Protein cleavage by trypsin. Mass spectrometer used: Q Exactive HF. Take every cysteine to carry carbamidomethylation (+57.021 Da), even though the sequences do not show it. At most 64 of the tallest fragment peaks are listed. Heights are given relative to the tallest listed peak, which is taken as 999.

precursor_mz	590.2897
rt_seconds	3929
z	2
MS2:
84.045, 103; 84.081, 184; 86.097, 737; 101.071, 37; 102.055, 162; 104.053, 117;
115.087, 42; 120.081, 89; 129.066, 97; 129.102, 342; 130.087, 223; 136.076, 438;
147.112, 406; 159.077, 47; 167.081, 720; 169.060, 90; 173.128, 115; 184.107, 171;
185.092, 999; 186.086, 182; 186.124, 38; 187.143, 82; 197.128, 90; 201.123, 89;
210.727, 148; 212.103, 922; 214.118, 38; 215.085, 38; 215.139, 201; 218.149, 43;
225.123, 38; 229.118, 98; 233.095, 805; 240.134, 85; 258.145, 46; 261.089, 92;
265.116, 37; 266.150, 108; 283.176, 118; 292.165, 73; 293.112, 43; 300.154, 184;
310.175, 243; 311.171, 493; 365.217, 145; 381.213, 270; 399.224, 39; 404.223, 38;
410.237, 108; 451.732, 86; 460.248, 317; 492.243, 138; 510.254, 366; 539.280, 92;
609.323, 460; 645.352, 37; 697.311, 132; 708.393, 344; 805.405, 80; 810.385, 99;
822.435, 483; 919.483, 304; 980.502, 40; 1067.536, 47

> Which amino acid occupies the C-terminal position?
K = lysine.

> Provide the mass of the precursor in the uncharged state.
First m/z − 1.00728, then × 2: 1178.565 Da.

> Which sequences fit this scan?
EMPNVVEAYK - confident, 99%

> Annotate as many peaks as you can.
84.045  E-H2O immonium
84.081  K-NH3 immonium
102.055  a1
104.053  M immonium
129.102  y1-H2O
130.087  y1-NH3
136.076  Y immonium
147.112  y1
184.107  int(PN-CO)
186.124  int(NV-CO)
212.103  int(PN)
214.118  int(NV)
229.118  int(VE)
233.095  a2
261.089  b2
292.165  y2-H2O
300.154  int(VEA)
310.175  y2
311.171  int(PNV)
381.213  y3
399.224  int(VVEA)
410.237  int(PNVV)
451.732  y8-NH3^2
460.248  y8^2
492.243  y4-H2O
510.254  y4
539.280  int(PNVVE)
609.323  y5
708.393  y6
805.405  y7-NH3
822.435  y7
919.483  y8
Likely co-fragmented peptide: ISGLIYEETR (2+, m/z 590.81): b2 201.123, b3 258.145, y5 697.311, y8 980.502, y9 1067.536